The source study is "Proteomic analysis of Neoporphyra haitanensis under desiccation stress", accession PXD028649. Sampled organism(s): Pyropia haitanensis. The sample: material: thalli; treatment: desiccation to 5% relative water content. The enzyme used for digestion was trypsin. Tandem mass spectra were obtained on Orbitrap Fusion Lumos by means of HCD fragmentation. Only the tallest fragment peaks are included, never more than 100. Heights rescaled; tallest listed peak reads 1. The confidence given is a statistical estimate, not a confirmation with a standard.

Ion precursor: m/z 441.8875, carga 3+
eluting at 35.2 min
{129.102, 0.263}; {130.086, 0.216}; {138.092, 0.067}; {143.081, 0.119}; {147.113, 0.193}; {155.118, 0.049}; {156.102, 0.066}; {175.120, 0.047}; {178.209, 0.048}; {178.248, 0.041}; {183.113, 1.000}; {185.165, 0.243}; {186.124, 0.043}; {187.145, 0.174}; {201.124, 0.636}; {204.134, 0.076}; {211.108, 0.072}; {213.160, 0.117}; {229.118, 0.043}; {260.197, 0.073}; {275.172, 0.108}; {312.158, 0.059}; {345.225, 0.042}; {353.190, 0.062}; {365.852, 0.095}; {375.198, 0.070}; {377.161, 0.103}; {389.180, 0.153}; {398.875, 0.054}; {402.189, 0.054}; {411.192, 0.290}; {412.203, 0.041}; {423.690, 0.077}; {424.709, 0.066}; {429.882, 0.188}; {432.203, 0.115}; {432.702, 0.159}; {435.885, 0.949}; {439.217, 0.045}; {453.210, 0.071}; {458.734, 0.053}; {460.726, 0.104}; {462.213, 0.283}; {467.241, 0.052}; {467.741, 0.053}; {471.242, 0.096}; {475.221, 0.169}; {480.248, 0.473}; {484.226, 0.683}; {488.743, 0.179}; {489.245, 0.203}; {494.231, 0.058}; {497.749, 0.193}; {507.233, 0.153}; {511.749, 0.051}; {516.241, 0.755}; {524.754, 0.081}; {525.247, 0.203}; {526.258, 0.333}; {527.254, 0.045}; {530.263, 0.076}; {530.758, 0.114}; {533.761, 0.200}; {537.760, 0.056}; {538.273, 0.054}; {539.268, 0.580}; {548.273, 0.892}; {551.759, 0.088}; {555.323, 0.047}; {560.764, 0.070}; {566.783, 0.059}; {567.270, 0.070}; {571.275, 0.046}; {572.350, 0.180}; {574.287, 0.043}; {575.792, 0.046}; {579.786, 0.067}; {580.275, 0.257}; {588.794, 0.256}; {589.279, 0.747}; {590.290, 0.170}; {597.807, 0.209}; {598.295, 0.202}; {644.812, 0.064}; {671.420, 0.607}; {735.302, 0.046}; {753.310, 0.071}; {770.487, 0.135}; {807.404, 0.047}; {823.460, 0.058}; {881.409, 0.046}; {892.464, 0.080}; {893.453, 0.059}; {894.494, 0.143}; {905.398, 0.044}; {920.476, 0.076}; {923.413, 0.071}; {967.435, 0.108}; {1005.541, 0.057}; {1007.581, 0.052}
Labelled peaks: y1+ +K = 147.113 | y2+ +G = 204.134 | y3+ +A = 275.172 | y3++ = 138.092 | y9+ = 881.409 | y10++ +I = 497.749 | y11++ +T = 548.273 | y11+++ = 365.852 | y12++ +V = 597.807 | y12+++ = 398.875 | b2+ +EV = 229.118 | y1-H2O+ = 129.102 | y1-NH3+ = 130.086 | y2-H2O+ = 186.124 | y8-NH3++ = 389.180 | y9-H2O++ = 432.203 | y10-H2O++ = 488.743 | y11-H2O++ = 539.268 | b2-H2O+ = 211.108 | b3-H2O+ = 312.158 | a2+ = 201.124 | precursor-H2O+++ = 435.885 | y10-H2O++ M+1 = 489.245
Top hit: EVTISLVGPDAGK and a calcium ion in place of two protons (+37.947 Da), position not fixed by the fragments (0.90)
Measured neutral mass: 1322.641 Da